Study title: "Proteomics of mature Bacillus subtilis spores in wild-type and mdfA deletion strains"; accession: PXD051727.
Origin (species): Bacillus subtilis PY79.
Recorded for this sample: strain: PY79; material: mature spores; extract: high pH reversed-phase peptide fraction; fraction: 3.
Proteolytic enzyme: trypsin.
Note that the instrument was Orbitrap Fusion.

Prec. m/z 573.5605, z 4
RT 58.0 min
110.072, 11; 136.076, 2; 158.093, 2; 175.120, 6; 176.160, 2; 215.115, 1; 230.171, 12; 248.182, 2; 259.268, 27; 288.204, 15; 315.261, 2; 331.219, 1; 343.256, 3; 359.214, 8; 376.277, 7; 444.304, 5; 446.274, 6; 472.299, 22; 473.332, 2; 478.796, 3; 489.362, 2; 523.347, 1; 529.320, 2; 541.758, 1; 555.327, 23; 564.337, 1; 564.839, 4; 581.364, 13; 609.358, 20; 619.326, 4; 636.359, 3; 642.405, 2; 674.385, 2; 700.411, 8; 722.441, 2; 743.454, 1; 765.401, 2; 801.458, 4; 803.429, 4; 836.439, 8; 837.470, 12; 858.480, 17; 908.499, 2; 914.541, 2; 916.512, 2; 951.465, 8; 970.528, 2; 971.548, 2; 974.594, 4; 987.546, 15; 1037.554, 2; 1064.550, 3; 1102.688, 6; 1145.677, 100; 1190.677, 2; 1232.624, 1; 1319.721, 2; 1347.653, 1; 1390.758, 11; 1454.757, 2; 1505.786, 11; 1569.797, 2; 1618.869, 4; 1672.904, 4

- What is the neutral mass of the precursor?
  Multiplying (m/z − 1.00728) by 4 gives a neutral mass of 2290.213 Da.

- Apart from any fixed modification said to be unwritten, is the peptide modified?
  Yes. To be listed: a TMT 6/10/11-plex tag on the N-terminus, deamidation on N5, a TMT 6/10/11-plex tag on K9 and oxidation on M14.

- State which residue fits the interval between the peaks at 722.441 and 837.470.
  Observed difference: 115.029. Matching residue: asparagine (N) with deamidation. Residue mass: 115.027.

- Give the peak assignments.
  175.120: y1 +R, 619.326: y5, 1454.757: y10, 1569.797: y11 +N[Deamidated], 359.214: b1 +[TMT6plex]-E, 472.299: b2 +I, 609.358: b3 +H, 722.441: b4 +L, 837.470: b5 +N[Deamidated], 1037.554: b7 +AE, 1672.904: b10 +YK[TMT6plex]D, 158.093: y1-NH3, 555.327: y5-CH4SO, 1190.677: y8-CH4SO, 1319.721: y9-CH4SO, 1390.758: y10-CH4SO, 1505.786: y11-CH4SO, 1618.869: y12-CH4SO, 331.219: a1, 444.304: a2, 581.364: a3, 636.359: int(YK[TMT6plex]D), 765.401: int(EYK[TMT6plex]D), 110.072: imm H, 136.076: imm Y, 230.171: cleaved tag

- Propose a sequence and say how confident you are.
  [TMT6plex]-EIHLN[Deamidated]AEYK[TMT6plex]DPSLM[Oxidation]R (confident, 98%)

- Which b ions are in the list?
  b1, b2, b3, b4, b5, b7 and b10.

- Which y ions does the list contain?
  y1, y5, y10 and y11.